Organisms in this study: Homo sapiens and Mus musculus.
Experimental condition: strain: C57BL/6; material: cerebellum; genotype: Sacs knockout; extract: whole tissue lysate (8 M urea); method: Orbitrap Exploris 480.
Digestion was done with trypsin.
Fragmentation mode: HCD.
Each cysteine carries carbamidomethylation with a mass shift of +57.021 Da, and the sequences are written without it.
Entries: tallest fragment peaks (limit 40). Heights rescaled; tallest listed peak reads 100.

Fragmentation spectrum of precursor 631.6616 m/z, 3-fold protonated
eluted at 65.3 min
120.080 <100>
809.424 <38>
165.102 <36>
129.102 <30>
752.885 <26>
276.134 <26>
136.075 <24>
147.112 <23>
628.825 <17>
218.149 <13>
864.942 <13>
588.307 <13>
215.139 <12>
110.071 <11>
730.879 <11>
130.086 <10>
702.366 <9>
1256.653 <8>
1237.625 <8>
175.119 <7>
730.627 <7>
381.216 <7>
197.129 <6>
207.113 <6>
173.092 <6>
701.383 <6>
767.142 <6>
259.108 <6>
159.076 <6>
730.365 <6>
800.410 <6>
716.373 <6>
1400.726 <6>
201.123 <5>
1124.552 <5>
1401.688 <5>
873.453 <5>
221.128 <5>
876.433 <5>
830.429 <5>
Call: FQLTFPLRTNYMYAK
Certainty: high
Runners-up: -
Modified residues: none | Mass error: -1.3 ppm | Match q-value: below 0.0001 | Stretches of unproven order: P6-M12
Assigned peaks:
120.080 <100> "Imm-F"
809.424 <38> "y13++"
165.102 <36> "?"
129.102 <30> "y1-H2O"
752.885 <26> "y12++"
276.134 <26> "b2"
136.075 <24> "Imm-Y"
147.112 <23> "y1"
628.825 <17> "y10++"
218.149 <13> "y2"
864.942 <13> "b14-H2O++"
588.307 <13> "?"
215.139 <12> "internal-LT"
110.071 <11> "?"
730.879 <11> "?"
130.086 <10> "y1-NH3"
702.366 <9> "y11++"
1256.653 <8> "y10"
1237.625 <8> "?"
175.119 <7> "?"
730.627 <7> "?"
381.216 <7> "y3"
197.129 <6> "internal-LT-H2O"
207.113 <6> "?"
173.092 <6> "?"
701.383 <6> "?"
767.142 <6> "?"
259.108 <6> "b2-NH3"
159.076 <6> "?"
730.365 <6> "?"
800.410 <6> "y13-H2O++"
716.373 <6> "b6-H2O"
1400.726 <6> "?"
201.123 <5> "y2-NH3"
1124.552 <5> "?"
1401.688 <5> "?"
873.453 <5> "y14++"
221.128 <5> "?"
876.433 <5> "?"
830.429 <5> "b7-NH3"